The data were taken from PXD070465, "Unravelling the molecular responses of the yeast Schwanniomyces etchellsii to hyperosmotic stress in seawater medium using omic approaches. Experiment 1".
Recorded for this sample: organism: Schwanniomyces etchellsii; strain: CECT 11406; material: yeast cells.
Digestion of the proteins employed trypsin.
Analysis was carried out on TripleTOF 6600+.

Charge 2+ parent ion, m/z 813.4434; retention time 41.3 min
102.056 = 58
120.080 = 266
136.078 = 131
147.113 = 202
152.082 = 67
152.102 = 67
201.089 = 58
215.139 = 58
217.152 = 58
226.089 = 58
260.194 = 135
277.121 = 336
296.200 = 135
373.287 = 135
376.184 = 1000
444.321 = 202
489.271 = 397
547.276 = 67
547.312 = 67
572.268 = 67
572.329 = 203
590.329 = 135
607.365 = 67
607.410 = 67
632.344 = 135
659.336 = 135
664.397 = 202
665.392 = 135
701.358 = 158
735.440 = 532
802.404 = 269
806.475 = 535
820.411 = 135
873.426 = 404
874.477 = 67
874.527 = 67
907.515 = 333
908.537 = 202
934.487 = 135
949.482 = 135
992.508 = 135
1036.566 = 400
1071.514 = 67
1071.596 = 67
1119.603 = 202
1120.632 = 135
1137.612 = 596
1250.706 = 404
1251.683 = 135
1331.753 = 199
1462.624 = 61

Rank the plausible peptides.
[+42.0106]-AYVLTETAAGYALLK (confidence 0.99)

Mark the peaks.
102.056 is immonium E | 136.078 is immonium Y | 147.113 is y1 | 215.139 is internal LT | 260.194 is y2 | 277.121 is b2 | 373.287 is y3 | 376.184 is b3 | 444.321 is y4 | 489.271 is b4 | 590.329 is b5 | 664.397 is y6 | 701.358 is b6-H2O | 735.440 is y7 | 802.404 is b7-H2O | 806.475 is y8 | 820.411 is b7 | 873.426 is b8-H2O | 907.515 is y9 | 1036.566 is y10 | 1119.603 is y11-H2O | 1137.612 is y11 | 1250.706 is y12 | 1331.753 is y13-H2O

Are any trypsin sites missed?
None were missed.